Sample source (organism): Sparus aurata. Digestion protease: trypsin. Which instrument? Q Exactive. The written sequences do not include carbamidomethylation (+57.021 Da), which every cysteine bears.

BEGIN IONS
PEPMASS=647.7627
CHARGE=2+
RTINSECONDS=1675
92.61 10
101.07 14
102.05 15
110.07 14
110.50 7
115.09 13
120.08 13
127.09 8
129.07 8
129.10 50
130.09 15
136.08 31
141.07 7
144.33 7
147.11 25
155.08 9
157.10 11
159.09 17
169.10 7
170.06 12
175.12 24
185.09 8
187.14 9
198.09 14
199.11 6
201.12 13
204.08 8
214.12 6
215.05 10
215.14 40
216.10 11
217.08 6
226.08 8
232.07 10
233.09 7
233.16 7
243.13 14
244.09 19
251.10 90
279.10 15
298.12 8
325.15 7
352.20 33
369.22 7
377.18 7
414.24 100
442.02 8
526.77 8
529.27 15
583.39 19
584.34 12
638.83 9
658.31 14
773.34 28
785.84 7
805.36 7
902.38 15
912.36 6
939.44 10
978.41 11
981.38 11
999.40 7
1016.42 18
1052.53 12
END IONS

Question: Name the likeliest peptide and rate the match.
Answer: DYNEDEDPAAR
Confidence: high
Other candidates: none

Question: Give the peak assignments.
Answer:
102.05 → imm. E
136.08 → imm. Y
175.12 → y1
251.10 → a2
279.10 → b2
414.24 → y4
529.27 → y5
658.31 → y6
773.34 → y7
902.38 → y8
999.40 → y9-NH3
1016.42 → y9